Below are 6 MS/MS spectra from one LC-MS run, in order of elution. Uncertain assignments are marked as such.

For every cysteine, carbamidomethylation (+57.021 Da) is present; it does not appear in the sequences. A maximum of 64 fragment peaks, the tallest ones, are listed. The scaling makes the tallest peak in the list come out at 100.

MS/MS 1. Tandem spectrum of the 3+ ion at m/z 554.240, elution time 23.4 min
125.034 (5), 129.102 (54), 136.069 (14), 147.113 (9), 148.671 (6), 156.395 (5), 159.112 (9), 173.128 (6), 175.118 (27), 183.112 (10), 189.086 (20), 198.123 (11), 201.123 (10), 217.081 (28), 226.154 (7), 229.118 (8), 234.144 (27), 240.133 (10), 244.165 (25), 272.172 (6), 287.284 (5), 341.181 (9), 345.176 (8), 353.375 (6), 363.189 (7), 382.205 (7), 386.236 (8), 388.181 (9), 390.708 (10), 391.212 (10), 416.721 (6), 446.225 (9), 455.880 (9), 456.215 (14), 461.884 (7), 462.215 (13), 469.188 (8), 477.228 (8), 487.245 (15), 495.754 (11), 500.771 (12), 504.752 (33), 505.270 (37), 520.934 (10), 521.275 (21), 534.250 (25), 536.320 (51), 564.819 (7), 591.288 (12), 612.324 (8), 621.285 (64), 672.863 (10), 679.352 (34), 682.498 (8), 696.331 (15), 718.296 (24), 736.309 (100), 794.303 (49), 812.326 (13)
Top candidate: KSS[+79.9663]PSTGSLDSGNESK [low] / KSSPST[+79.9663]GSLDSGNESK [very low] / KS[+79.9663]SPSTGSLDSGNESK [very low] / KSSPS[+79.9663]TGSLDSGNESK [very low]
Localization is not certain.
Assignments for the first candidate:
125.034 5 unknown
129.102 54 y1-H2O
136.069 14 unknown
147.113 9 y1
148.671 6 unknown
156.395 5 unknown
159.112 9 unknown
173.128 6 unknown
175.118 27 unknown
183.112 10 unknown
189.086 20 unknown
198.123 11 b2-H2O
201.123 10 unknown
217.081 28 unknown
226.154 7 unknown
229.118 8 unknown
234.144 27 y2
240.133 10 unknown
244.165 25 unknown
272.172 6 unknown
287.284 5 unknown
341.181 9 unknown
345.176 8 y3-H2O
353.375 6 unknown
363.189 7 y3
382.205 7 b4-H3PO4
386.236 8 unknown
388.181 9 unknown
390.708 10 unknown
391.212 10 unknown
416.721 6 unknown
446.225 9 unknown
455.880 9 unknown
456.215 14 unknown
461.884 7 unknown
462.215 13 unknown
469.188 8 unknown
477.228 8 y4
487.245 15 unknown
495.754 11 unknown
500.771 12 unknown
504.752 33 unknown
505.270 37 unknown
520.934 10 unknown
521.275 21 unknown
534.250 25 y5
536.320 51 unknown
564.819 7 unknown
591.288 12 unknown
612.324 8 unknown
621.285 64 y6
672.863 10 unknown
679.352 34 unknown
682.498 8 unknown
696.331 15 unknown
718.296 24 y7-H2O
736.309 100 y7
794.303 49 b8-H2O
812.326 13 b8

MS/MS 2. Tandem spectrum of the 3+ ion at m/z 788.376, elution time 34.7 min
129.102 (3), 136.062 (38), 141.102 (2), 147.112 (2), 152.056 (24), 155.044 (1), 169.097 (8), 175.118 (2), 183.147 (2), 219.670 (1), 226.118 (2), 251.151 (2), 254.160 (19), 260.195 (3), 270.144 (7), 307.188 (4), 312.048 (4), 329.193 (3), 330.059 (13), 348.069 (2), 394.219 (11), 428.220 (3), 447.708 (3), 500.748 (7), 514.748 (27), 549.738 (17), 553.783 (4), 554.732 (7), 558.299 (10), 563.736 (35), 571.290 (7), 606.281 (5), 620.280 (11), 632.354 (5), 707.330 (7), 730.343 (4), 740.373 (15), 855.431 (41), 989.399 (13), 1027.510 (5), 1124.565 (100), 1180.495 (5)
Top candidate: RPAS[+79.9663]PSSPEHLPATPAESPAQR [low] / RPASPSS[+79.9663]PEHLPATPAESPAQR [very low] / RPASPS[+79.9663]SPEHLPATPAESPAQR [very low]
Localization is not certain.
Assignments for the first candidate:
129.102 3 unknown
136.062 38 unknown
141.102 2 internal PA-CO
147.112 2 unknown
152.056 24 unknown
155.044 1 unknown
169.097 8 internal PA
175.118 2 y1
183.147 2 unknown
219.670 1 unknown
226.118 2 unknown
251.151 2 internal HL
254.160 19 b2
260.195 3 unknown
270.144 7 internal PAT
307.188 4 b3-H2O
312.048 4 unknown
329.193 3 unknown
330.059 13 unknown
348.069 2 unknown
394.219 11 b4-H3PO4
428.220 3 y8++
447.708 3 unknown
500.748 7 unknown
514.748 27 b10-H3PO4++
549.738 17 unknown
553.783 4 y11-H2O++
554.732 7 b10-H2O++
558.299 10 y5
563.736 35 b10++
571.290 7 b11-H3PO4++
606.281 5 unknown
620.280 11 b11++
632.354 5 unknown
707.330 7 unknown
730.343 4 unknown
740.373 15 y7-H2O
855.431 41 y8
989.399 13 b9
1027.510 5 y10
1124.565 100 y11
1180.495 5 unknown

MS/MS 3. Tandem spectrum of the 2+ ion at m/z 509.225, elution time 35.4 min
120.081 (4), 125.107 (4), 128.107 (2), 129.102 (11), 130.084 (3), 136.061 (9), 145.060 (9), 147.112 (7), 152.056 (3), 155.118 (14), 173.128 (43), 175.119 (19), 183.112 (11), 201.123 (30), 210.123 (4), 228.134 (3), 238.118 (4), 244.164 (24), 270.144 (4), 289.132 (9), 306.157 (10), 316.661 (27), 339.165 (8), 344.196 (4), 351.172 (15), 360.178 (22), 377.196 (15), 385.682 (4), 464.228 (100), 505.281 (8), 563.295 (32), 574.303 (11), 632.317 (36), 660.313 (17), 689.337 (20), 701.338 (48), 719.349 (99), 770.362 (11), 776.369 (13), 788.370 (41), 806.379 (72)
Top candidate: LSSS[+79.9663]VSAMR [very high]
Residues the ladder does not order: L1-S2, S3-S4
Assignments:
120.081 4 unknown
125.107 4 unknown
128.107 2 unknown
129.102 11 unknown
130.084 3 unknown
136.061 9 unknown
145.060 9 unknown
147.112 7 unknown
152.056 3 unknown
155.118 14 unknown
173.128 43 a2
175.119 19 y1
183.112 11 b2-H2O
201.123 30 b2
210.123 4 unknown
228.134 3 unknown
238.118 4 unknown
244.164 24 unknown
270.144 4 b3-H2O
289.132 9 y2-NH3
306.157 10 y2
316.661 27 y6-H3PO4++
339.165 8 unknown
344.196 4 unknown
351.172 15 unknown
360.178 22 y7-H3PO4++
377.196 15 y3
385.682 4 unknown
464.228 100 y4
505.281 8 unknown
563.295 32 y5
574.303 11 unknown
632.317 36 y6-H3PO4
660.313 17 unknown
689.337 20 unknown
701.338 48 unknown
719.349 99 y7-H3PO4
770.362 11 unknown
776.369 13 unknown
788.370 41 unknown
806.379 72 y8-H3PO4

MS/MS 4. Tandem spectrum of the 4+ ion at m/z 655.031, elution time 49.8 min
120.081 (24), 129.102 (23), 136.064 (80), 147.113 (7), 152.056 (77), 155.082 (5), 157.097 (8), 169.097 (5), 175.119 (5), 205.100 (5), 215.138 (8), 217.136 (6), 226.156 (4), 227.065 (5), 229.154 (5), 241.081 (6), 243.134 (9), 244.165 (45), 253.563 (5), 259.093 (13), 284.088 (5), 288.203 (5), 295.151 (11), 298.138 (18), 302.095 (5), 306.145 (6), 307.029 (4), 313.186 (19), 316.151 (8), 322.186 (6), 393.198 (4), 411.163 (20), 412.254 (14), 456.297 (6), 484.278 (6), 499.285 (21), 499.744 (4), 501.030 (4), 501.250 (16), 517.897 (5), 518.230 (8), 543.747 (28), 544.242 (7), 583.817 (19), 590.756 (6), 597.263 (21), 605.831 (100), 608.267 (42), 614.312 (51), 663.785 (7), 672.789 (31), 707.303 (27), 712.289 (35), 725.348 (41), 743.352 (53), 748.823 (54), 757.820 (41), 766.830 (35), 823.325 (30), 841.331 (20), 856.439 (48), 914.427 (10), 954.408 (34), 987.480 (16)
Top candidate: SKDHFGLEGDEESTMLEDSVS[+79.9663]PK [very high]
Residues the ladder does not order: S1-L7, G9-D10, S13-T14, S19-V20
Assignments:
120.081 24 imm F
129.102 23 y1-H2O
136.064 80 unknown
147.113 7 y1
152.056 77 unknown
155.082 5 unknown
157.097 8 y3-H3PO4++
169.097 5 unknown
175.119 5 unknown
205.100 5 unknown
215.138 8 internal LE-CO
217.136 6 unknown
226.156 4 y2-H2O
227.065 5 unknown
229.154 5 unknown
241.081 6 internal EE-H2O
243.134 9 internal LE
244.165 45 y2
253.563 5 unknown
259.093 13 internal EE
284.088 5 internal EGD-H2O
288.203 5 unknown
295.151 11 unknown
298.138 18 unknown
302.095 5 internal EGD
306.145 6 unknown
307.029 4 unknown
313.186 19 y3-H3PO4
316.151 8 unknown
322.186 6 unknown
393.198 4 b7++
411.163 20 y3
412.254 14 y4-H3PO4
456.297 6 unknown
484.278 6 unknown
499.285 21 y5-H3PO4
499.744 4 unknown
501.030 4 unknown
501.250 16 unknown
517.897 5 unknown
518.230 8 unknown
543.747 28 b10++
544.242 7 unknown
583.817 19 unknown
590.756 6 unknown
597.263 21 y5
605.831 100 unknown
608.267 42 b11++
614.312 51 y6-H3PO4
663.785 7 b12-H2O++
672.789 31 b12++
707.303 27 b13-H2O++
712.289 35 y6
725.348 41 unknown
743.352 53 y7-H3PO4
748.823 54 unknown
757.820 41 b14-H2O++
766.830 35 b14++
823.325 30 y7-H2O
841.331 20 y7
856.439 48 y8-H3PO4
914.427 10 b8
954.408 34 y8
987.480 16 y9-H3PO4

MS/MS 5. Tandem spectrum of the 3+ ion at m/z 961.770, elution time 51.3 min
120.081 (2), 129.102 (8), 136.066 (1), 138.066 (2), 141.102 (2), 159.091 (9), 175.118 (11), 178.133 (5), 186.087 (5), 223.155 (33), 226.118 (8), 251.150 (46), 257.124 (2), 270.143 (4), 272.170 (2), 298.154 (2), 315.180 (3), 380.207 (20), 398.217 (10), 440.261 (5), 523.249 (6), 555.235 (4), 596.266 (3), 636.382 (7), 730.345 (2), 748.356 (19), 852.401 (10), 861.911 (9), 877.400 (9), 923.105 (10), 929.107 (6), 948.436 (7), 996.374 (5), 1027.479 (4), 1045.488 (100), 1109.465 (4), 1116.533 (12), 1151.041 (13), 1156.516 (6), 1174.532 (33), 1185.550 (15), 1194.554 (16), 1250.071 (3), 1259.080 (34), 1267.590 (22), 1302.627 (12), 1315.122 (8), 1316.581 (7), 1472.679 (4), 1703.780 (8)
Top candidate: HLFSS[+79.9663]TENLAAGSWKEPAEGGGLSSDR [moderate] / HLFS[+79.9663]STENLAAGSWKEPAEGGGLSSDR [very low]
Localization is not certain.
Assignments for the first candidate:
120.081 2 imm F
129.102 8 unknown
136.066 1 unknown
138.066 2 unknown
141.102 2 unknown
159.091 9 imm W
175.118 11 y1
178.133 5 unknown
186.087 5 unknown
223.155 33 a2
226.118 8 unknown
251.150 46 b2
257.124 2 unknown
270.143 4 unknown
272.170 2 unknown
298.154 2 unknown
315.180 3 internal WK
380.207 20 b3-H2O
398.217 10 b3
440.261 5 unknown
523.249 6 y11++
555.235 4 b9++
596.266 3 unknown
636.382 7 unknown
730.345 2 y8-H2O
748.356 19 y8
852.401 10 y17++
861.911 9 unknown
877.400 9 y9
923.105 10 unknown
929.107 6 p-H3PO4+++
948.436 7 y10
996.374 5 b8
1027.479 4 y11-H2O
1045.488 100 y11
1109.465 4 b9
1116.533 12 y22++
1151.041 13 y23-H3PO4++
1156.516 6 y12-H2O
1174.532 33 y12
1185.550 15 unknown
1194.554 16 y24-H3PO4++
1250.071 3 unknown
1259.080 34 unknown
1267.590 22 unknown
1302.627 12 y13
1315.122 8 unknown
1316.581 7 unknown
1472.679 4 unknown
1703.780 8 y17

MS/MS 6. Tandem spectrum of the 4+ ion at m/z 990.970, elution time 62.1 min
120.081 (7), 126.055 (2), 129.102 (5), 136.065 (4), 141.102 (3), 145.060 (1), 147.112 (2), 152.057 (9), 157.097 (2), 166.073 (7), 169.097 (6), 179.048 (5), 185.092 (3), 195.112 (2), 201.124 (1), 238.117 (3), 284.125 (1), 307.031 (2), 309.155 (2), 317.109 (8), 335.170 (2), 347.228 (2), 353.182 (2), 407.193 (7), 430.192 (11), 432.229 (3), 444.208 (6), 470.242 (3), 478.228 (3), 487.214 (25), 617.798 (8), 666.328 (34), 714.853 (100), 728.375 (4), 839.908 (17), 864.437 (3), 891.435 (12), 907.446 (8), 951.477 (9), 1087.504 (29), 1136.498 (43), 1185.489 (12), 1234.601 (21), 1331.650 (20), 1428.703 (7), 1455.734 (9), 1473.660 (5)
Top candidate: SLS[+79.9663]PILPGRHS[+79.9663]PAPPPDPGFPAPSPPPADSPSEGFSLK [high]
Residues the ladder does not order: S1-L2, S3-A13, P14-S24, P27-D29, P31-F35, S36-L37
Assignments:
120.081 7 imm F
126.055 2 unknown
129.102 5 y1-H2O
136.065 4 unknown
141.102 3 internal PA-CO
145.060 1 unknown
147.112 2 y1
152.057 9 unknown
157.097 2 internal PS-CO
166.073 7 unknown
169.097 6 internal PA
179.048 5 unknown
185.092 3 internal PS
195.112 2 internal PP
201.124 1 b2
238.117 3 unknown
284.125 1 internal PAD
307.031 2 unknown
309.155 2 unknown
317.109 8 unknown
335.170 2 unknown
347.228 2 y3
353.182 2 internal PAPS
407.193 7 internal PPPD
430.192 11 unknown
432.229 3 unknown
444.208 6 unknown
470.242 3 internal PGFPA
478.228 3 internal PPPAD
487.214 25 unknown
617.798 8 y12++
666.328 34 y13++
714.853 100 y14++
728.375 4 unknown
839.908 17 unknown
864.437 3 y8
891.435 12 b17-H3PO4++
907.446 8 unknown
951.477 9 y9
1087.504 29 unknown
1136.498 43 unknown
1185.489 12 unknown
1234.601 21 y12
1331.650 20 y13
1428.703 7 y14
1455.734 9 unknown
1473.660 5 b13

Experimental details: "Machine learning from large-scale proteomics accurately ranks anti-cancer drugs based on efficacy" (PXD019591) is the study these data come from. Sample source (organism): Homo sapiens. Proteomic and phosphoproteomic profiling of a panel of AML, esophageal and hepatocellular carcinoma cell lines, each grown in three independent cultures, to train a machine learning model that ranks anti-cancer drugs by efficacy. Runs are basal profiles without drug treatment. Conditions of this sample: material: cancer cell line. Proteolytic enzyme: trypsin. The instrument was Q Exactive Plus.